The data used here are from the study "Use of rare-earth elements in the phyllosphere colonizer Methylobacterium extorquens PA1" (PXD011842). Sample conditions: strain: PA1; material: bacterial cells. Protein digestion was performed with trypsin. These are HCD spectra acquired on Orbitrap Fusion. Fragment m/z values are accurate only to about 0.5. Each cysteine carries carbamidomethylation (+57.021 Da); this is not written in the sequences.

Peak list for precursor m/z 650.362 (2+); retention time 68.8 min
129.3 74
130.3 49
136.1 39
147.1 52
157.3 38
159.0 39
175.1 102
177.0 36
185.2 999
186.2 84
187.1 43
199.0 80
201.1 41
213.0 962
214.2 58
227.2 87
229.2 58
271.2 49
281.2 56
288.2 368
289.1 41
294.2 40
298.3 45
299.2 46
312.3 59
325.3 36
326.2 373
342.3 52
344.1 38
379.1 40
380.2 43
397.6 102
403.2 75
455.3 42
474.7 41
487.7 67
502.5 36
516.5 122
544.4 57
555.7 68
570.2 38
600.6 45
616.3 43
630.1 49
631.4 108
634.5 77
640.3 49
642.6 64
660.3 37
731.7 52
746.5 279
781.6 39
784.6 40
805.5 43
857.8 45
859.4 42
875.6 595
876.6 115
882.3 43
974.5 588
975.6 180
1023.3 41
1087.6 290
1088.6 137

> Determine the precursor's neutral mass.
Evaluating 2 × (m/z − 1.00728) gives 1298.709 Da.

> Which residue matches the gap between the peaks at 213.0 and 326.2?
They sit 113.2 apart, and that matches leucine or isoleucine (L/I) (residue mass 113.1).

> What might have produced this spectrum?
VLIVEDDIDIR, 0.99

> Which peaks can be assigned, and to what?
175.1 is y1, 288.2 is y2, 403.2 is y3, 516.5 is y4, 631.4 is y5, 746.5 is y6, 875.6 is y7, 974.5 is y8, 1087.6 is y9, 544.4 is y9++, 213.0 is b2, 326.2 is b3, 784.6 is b7, 271.2 is y2-NH3, 185.2 is a2, 298.3 is a3, 876.6 is y7 isotope, 975.6 is y8 isotope, 1088.6 is y9 isotope

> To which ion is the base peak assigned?
The peak at m/z 185.2 is a2: the first 2 residues (VL), charge 1+, minus CO.

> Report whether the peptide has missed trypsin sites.
None were missed.

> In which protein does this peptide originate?
DNA-binding response regulator (BK022_03690, A0A1S1P7V3), residues 5 to 15 (shared; other genes: 1).

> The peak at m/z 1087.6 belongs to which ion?
m/z 1087.6 corresponds to y9, i.e. the last 9 residues (IVEDDIDIR), charge 1+.